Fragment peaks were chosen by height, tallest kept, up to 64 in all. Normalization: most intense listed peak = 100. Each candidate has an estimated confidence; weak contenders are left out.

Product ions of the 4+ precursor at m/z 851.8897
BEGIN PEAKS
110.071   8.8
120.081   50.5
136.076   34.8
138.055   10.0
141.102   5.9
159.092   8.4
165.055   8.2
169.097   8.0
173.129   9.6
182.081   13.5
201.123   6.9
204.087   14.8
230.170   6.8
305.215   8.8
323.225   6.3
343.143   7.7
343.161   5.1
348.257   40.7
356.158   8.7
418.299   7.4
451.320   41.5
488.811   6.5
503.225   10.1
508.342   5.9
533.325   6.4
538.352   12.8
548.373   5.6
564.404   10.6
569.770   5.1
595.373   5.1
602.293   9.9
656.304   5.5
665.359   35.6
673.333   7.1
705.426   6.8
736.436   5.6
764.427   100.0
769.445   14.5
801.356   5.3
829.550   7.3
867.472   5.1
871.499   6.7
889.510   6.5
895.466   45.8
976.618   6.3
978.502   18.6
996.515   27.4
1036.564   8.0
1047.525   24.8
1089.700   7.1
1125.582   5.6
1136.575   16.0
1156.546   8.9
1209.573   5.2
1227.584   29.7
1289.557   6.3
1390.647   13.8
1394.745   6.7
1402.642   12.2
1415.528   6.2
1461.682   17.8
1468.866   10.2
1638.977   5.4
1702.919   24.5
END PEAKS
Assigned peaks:
* 182.081 = y1 +Y
* 665.359 = b3 +[TMTpro]-SSW
* 764.427 = b4 +V
* 895.466 = b5 +M
* 996.515 = b6 +T
* 1156.546 = b7 +C[Carbamidomethyl]
* 1227.584 = b8 +A
* 1390.647 = b9 +Y
* 1461.682 = b10 +A
* 978.502 = b6-H2O
* 1209.573 = b8-H2O
* 736.436 = a4
* 867.472 = a5
* 141.102 = internal-AP-CO
* 169.097 = internal-AP
* 173.129 = internal-SI-CO
* 201.123 = internal-SI
* 343.161 = internal-LDN
* 356.158 = internal-PSGN
* 503.225 = internal-PSGNF
* 602.293 = internal-PSGNFV
* 120.081 = imm F
* 136.076 = imm Y
* 159.092 = imm W
* 305.215 = cleaved tag
Sequence: [TMTpro]-SSWVMTC[Carbamidomethyl]AYAPSGNFVAC[Carbamidomethyl]GGLDNIC[Carbamidomethyl]SIY (0.90)
Chemical formula: C142[13C]7H223N35[15N]2O46S4 | Explained intensity: 55% | Cleavages seen: 9 of 27 | Observed mass: 3403.530 Da | Peptide ends: one end was not made by the enzyme | Order taken from the database: S1-W3, P11-I27

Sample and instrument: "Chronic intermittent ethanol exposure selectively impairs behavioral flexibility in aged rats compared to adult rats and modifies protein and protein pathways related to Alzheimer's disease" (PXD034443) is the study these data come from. Biological source: Rattus norvegicus. Sample conditions: material: hippocampus; time: aged (70 weeks old at start); tmt mix: ethanol gavage and water gavage rats; fraction: 8. Proteolysis was carried out with trypsin. For these measurements the instrument was Q Exactive HF.